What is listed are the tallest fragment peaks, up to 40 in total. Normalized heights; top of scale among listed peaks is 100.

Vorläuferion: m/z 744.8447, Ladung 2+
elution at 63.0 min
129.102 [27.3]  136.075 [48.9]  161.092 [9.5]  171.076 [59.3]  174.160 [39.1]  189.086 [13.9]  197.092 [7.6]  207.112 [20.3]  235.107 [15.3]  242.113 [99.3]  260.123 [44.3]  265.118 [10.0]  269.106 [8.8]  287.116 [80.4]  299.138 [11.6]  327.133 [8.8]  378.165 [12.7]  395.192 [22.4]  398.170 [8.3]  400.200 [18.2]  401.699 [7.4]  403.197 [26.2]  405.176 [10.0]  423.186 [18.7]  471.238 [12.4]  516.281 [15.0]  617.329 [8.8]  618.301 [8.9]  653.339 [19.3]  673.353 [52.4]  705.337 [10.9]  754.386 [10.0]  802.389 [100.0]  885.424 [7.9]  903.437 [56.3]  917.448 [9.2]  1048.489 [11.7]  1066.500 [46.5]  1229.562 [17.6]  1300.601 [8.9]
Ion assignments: 287.116 (y_2+ +HM), 400.200 (y_3+ +I), 471.238 (y_4+ +A), 618.301 (y_5+ +F), 705.337 (y_6+ +S), 802.389 (y_7+ +P), 401.699 (y_7++), 903.437 (y_8+ +T), 1066.500 (y_9+ +Y), 1229.562 (y_10+ +Y), 1300.601 (y_11+ +A), 189.086 (b_2+ +ST), 260.123 (b_3+ +A), 423.186 (b_4+ +Y), 269.106 (y_2-H2O+), 885.424 (y_8-H2O+), 1048.489 (y_9-H2O+), 171.076 (b_2-H2O+), 242.113 (b_3-H2O+), 405.176 (b_4-H2O+), 161.092 (a_2+), 395.192 (a_4+), 207.112 (AY-CO internal), 235.107 (AY internal), 265.118 (YT internal), 299.138 (YY-CO internal), 327.133 (YY internal), 398.170 (AYY internal), 403.197 (PSFA internal), 516.281 (PSFAI internal), 653.339 (PSFAIH internal), 136.075 (immonium Y)
Ranking:
1) STAYYTPSFAIHM (confidence 99%)
Chemical formula: C69H97N15O20S; Precursor mass error: -0.4 ppm; Explained intensity: 84%; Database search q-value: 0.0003; Order not shown by the fragments: S1-T2, H12-M13

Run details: Proteins were subjected to digestion with trypsin. Run on Q Exactive HF.